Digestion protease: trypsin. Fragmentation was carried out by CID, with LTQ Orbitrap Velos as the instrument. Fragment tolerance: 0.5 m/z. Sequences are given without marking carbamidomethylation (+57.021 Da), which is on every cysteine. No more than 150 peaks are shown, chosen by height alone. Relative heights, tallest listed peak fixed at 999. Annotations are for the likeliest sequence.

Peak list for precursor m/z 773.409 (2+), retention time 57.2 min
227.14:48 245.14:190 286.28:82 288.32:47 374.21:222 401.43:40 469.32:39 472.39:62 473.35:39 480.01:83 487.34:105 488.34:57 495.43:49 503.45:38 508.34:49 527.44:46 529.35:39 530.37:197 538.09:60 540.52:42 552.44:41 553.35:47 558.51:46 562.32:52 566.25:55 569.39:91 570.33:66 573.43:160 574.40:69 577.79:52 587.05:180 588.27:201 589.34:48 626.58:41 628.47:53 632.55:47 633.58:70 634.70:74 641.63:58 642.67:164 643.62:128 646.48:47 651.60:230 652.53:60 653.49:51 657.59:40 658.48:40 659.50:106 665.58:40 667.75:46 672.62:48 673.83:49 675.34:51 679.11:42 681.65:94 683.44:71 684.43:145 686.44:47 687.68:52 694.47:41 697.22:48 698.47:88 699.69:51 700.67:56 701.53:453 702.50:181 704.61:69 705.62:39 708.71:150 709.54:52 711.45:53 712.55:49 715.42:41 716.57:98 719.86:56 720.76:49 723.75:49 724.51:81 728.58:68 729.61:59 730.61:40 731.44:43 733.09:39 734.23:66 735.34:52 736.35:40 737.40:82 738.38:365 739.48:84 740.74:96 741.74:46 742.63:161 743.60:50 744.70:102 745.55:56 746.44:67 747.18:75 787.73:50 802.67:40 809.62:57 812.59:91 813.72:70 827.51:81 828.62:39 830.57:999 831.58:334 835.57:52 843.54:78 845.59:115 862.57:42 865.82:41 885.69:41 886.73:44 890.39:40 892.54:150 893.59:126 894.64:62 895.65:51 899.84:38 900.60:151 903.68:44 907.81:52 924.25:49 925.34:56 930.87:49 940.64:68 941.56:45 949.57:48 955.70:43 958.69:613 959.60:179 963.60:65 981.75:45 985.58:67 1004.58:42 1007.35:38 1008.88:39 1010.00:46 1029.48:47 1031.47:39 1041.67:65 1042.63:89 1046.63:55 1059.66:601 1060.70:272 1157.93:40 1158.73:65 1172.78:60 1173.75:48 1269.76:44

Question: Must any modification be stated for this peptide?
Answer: Yes, record acetylation on the N-terminus.

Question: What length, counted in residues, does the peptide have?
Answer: Length: 13 residues.

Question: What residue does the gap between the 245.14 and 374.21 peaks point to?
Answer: The match is glutamate (E): gap 129.07, residue mass 129.04.

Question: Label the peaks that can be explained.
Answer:
y2+: 288.32
y3+: 401.43
y4+: 472.39
y5+: 573.43
y6+: 701.53
y7+: 830.57
y8+: 958.69
y8++: 480.01
y9+: 1059.66
y9++: 530.37
y10+: 1172.78
y10++: 587.05
y11++: 651.60
b2+: 245.14
b3+: 374.21
b4+: 487.34
b5+: 588.27
b6+: 716.57
b7+: 845.59
y7-H2O+: 812.59
y8-H2O+: 940.64
y9-H2O+: 1041.67
y9-NH3+: 1042.63
b2-H2O+: 227.14
b4-H2O+: 469.32
b6-H2O+: 698.47
b7-H2O+: 827.51
y5+ isotope: 574.40
b5+ isotope: 589.34
y6+ isotope: 702.50
b7-H2O+ isotope: 828.62
y7+ isotope: 831.58
y8+ isotope: 959.60
y9+ isotope: 1060.70
y10+ isotope: 1173.75

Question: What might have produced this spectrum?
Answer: [+42.0106]-SDELTKEQTALLR - 99%

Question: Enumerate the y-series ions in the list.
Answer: y2, y3, y4, y5, y6, y7, y8, y9, y10 and y11.

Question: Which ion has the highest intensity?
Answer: Peak at m/z 830.57, assigned y7+: the last 7 residues (EQTALLR), charge 1+.